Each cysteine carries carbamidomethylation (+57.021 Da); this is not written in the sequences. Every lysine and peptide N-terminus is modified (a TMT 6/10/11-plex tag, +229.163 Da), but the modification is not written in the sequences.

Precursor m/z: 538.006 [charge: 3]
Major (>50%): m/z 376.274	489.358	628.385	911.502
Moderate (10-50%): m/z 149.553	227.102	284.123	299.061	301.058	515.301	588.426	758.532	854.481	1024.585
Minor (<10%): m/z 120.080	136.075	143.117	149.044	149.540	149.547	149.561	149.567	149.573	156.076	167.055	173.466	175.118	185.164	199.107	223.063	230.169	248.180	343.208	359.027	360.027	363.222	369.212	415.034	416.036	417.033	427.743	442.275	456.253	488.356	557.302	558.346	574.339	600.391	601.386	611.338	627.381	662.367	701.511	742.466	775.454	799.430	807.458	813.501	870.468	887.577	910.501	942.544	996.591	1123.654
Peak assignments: {"376.274": "y1 +K", "489.358": "y2 +I", "588.426": "y3 +V", "701.511": "y4 +L", "758.532": "y5 +G", "887.577": "y6 +E", "515.301": "b3 +VAD", "628.385": "b4 +L", "854.481": "b6 +PE", "911.502": "b7 +G", "1024.585": "b8 +L", "1123.654": "b9 +V", "600.391": "a4", "996.591": "a8", "199.107": "PE-CO internal", "227.102": "PE internal", "284.123": "PEG internal", "230.169": "tag ion"}
Peptide call: VADLPEGLVIK
How sure: 99%
Modified residues: only the fixed ones; Intensity explained: 67%; Cleavages seen: 8 of 10; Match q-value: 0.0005; Protein match: 2'-phosphotransferase (CTHT_0025470, G0S5Z5); Species: Chaetomium thermophilum; Observed mass: 1610.996 Da

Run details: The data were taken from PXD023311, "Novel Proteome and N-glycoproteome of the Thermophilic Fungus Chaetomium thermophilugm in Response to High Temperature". In terms of species, the sample is from Thermochaetoides thermophila. The sample: strain: CGMCC 3.17990; material: mycelium; medium: CCM medium; time: 3 days growth; temperature: 30, 50 and 55 °C mixed in one TMT set; fraction: 5. Protein cleavage by trypsin. These are HCD spectra acquired on Q Exactive Plus.